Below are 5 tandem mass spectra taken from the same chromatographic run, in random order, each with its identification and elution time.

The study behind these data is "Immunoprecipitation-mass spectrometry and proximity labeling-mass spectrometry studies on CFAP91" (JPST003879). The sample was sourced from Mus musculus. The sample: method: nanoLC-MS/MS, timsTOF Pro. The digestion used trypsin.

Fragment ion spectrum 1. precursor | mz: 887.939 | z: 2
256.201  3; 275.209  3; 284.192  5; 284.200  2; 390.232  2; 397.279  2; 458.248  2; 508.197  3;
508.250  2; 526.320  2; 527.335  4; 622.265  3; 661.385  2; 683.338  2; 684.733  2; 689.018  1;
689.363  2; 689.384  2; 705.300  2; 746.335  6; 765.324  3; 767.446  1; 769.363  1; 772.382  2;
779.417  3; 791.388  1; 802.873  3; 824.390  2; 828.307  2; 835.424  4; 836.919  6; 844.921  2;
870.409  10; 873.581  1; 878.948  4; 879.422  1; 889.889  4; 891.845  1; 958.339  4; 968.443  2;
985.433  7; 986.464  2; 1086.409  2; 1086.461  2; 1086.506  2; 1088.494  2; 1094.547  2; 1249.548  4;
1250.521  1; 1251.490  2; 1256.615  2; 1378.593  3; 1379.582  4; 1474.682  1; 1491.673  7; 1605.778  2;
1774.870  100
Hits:
#1 [Carbamidomethyl]-LLLEYTDTSYEDKK: 85%
#2 other: 15%
Labelled peaks:
| m/z | ion |
|---|---|
| 275.209 | y2 |
| 390.232 | y3 |
| 769.363 | y6 |
| 870.409 | y7 |
| 985.433 | y8 |
| 1086.506 | y9 |
| 1249.548 | y10 |
| 1378.593 | y11 |
| 1491.673 | y12 |
| 746.335 | y12++ |
| 802.873 | y13++ |
| 284.200 | b2 |
| 397.279 | b3 |
| 526.320 | b4 |
| 689.384 | b5 |
| 1256.615 | b10 |
| 1474.682 | y12-NH3 |
| 256.201 | a2 |
| 661.385 | a5 |
| 878.948 | prec-H2O++ |
| 879.422 | prec-NH3++ |
| 1774.870 | prec |
Retention time: 10.1 min

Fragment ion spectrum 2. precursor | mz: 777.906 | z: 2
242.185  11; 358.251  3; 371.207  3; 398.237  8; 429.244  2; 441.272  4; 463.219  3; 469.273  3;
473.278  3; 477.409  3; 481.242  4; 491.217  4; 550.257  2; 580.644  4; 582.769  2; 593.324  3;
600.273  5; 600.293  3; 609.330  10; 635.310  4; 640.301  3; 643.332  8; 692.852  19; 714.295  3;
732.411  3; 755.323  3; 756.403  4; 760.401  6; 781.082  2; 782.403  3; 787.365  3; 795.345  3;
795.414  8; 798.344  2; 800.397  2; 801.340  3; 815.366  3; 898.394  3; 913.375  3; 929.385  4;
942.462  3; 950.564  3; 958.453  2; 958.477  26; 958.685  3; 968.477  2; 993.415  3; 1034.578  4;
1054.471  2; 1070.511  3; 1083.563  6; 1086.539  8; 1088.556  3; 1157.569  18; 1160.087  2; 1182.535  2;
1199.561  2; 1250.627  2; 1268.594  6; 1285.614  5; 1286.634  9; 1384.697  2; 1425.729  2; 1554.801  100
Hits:
#1 [Carbamidomethyl]-LVQAQYWHDPIK: 90%
Labelled peaks:
| m/z | ion |
|---|---|
| 609.330 | y5 |
| 795.414 | y6 |
| 958.477 | y7 |
| 1086.539 | y8 |
| 1157.569 | y9 |
| 1285.614 | y10 |
| 643.332 | y10++ |
| 1384.697 | y11 |
| 692.852 | y11++ |
| 398.237 | b3 |
| 469.273 | b4 |
| 760.401 | b6 |
| 1268.594 | y10-NH3 |
| 242.185 | a2 |
| 1554.801 | prec |
Retention time: 10.4 min

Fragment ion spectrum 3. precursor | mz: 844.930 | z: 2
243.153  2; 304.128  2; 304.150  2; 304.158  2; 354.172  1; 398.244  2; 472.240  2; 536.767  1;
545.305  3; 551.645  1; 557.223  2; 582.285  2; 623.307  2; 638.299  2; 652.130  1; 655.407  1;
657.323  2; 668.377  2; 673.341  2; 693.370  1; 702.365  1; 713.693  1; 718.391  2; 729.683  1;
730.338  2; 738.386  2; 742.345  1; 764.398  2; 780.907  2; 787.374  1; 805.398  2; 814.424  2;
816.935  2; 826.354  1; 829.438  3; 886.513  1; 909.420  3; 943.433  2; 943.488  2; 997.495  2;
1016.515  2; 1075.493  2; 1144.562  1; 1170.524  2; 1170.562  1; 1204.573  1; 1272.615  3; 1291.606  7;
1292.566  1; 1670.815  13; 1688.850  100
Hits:
#1 [Carbamidomethyl]-ALGVSNFNHFQIER: 85%
#2 other: 15%
Labelled peaks:
| m/z | ion |
|---|---|
| 304.158 | y2 |
| 545.305 | y4 |
| 829.438 | y6 |
| 943.488 | y7 |
| 472.240 | y7++ |
| 1204.573 | y9 |
| 1291.606 | y10 |
| 780.907 | y13++ |
| 398.244 | b4 |
| 997.495 | b9 |
| 1144.562 | b10 |
| 1272.615 | b11 |
| 536.767 | y8-H2O++ |
| 582.285 | b6-NH3 |
| 1688.850 | prec |
Retention time: 11.5 min

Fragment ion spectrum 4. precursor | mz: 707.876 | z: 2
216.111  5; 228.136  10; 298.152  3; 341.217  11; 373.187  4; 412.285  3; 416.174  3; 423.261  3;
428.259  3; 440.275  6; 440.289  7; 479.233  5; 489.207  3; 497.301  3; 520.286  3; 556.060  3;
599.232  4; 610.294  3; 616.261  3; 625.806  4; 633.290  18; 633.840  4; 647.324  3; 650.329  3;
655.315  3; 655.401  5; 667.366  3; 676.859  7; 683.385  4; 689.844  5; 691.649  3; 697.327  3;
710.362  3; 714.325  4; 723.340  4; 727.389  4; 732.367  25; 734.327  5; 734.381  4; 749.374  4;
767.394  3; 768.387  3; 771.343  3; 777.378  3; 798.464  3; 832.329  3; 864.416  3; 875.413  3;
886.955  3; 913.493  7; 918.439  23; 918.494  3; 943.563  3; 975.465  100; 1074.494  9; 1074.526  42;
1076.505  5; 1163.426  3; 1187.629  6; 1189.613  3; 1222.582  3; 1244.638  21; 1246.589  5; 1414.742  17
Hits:
#1 [Carbamidomethyl]-LGLVGWVQNTDR: 85%
#2 other: 15%
Labelled peaks:
| m/z | ion |
|---|---|
| 633.290 | y5 |
| 732.367 | y6 |
| 918.439 | y7 |
| 975.465 | y8 |
| 1074.526 | y9 |
| 1187.629 | y10 |
| 1244.638 | y11 |
| 228.136 | b2 |
| 341.217 | b3 |
| 440.289 | b4 |
| 497.301 | b5 |
| 683.385 | b6 |
| 373.187 | y3-H2O |
| 616.261 | y5-NH3 |
| 479.233 | y8-H2O++ |
| 1414.742 | prec |
Retention time: 13.4 min

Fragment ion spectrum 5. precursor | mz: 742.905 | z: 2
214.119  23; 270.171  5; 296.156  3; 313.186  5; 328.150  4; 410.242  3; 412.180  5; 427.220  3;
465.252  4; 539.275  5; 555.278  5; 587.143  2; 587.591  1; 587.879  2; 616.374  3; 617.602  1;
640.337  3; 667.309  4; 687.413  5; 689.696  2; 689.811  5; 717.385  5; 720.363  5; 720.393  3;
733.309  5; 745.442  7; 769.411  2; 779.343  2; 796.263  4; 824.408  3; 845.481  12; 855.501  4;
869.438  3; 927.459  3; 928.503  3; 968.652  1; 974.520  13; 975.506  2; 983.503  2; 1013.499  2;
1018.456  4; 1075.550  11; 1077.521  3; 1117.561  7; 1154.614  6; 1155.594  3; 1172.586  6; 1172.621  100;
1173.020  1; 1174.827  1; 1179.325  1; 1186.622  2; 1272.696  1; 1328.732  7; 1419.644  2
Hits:
#1 [Carbamidomethyl]-VGVPTETGALTLNR: 90%
Labelled peaks:
| m/z | ion |
|---|---|
| 616.374 | y5 |
| 687.413 | y6 |
| 845.481 | y8 |
| 974.520 | y9 |
| 1172.621 | y11 |
| 1328.732 | y13 |
| 214.119 | b2 |
| 313.186 | b3 |
| 410.242 | b4 |
| 640.337 | b6 |
| 869.438 | b9 |
| 1154.614 | y11-H2O |
| 1155.594 | y11-NH3 |
| 328.150 | int PTE |
| 427.220 | int VPTE |
Retention time: 10.6 min